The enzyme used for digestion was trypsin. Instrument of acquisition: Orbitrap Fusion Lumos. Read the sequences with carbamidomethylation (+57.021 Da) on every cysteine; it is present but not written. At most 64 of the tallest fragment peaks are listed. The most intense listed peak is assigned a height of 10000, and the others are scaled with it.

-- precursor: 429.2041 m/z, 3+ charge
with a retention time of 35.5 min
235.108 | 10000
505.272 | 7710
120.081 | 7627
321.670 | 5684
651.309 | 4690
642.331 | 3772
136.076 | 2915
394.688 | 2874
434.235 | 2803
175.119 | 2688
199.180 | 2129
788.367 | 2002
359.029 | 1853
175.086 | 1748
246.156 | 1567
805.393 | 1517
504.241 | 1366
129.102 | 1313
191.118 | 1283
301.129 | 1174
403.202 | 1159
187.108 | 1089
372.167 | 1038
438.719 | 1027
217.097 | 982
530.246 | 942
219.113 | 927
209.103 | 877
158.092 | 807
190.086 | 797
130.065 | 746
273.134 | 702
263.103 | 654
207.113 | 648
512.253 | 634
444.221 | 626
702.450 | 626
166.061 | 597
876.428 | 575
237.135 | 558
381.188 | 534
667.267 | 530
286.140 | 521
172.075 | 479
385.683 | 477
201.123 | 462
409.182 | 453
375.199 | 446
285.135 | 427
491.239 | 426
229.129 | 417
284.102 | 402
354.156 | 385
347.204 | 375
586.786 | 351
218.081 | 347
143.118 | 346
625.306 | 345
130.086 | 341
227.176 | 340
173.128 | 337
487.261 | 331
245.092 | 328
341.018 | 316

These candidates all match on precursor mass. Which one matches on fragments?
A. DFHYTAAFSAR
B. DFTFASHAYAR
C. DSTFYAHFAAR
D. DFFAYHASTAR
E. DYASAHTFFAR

Selected: D, DFFAYHASTAR.

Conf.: 99%
Peak labels: imm F at 120.081, imm Y at 136.076, y_1-NH3 at 158.092, y_1 at 175.119, internal FA-CO at 191.118, internal HA at 209.103, internal FA at 219.113, y_2-NH3 at 229.129, a_2 at 235.108, b_2-H2O at 245.092, y_2 at 246.156, b_2 at 263.103, internal YH-CO at 273.134, internal YH at 301.129, y_6++ at 321.670, y_3 at 347.204, internal AYH at 372.167, y_7-NH3++ at 394.688, y_7++ at 403.202, y_4 at 434.235, y_8++ at 438.719, y_5-H2O at 487.261, y_5 at 505.272, y_9++ at 512.253, y_6-NH3 at 625.306, y_6 at 642.331, y_7-NH3 at 788.367, y_7 at 805.393, y_8 at 876.428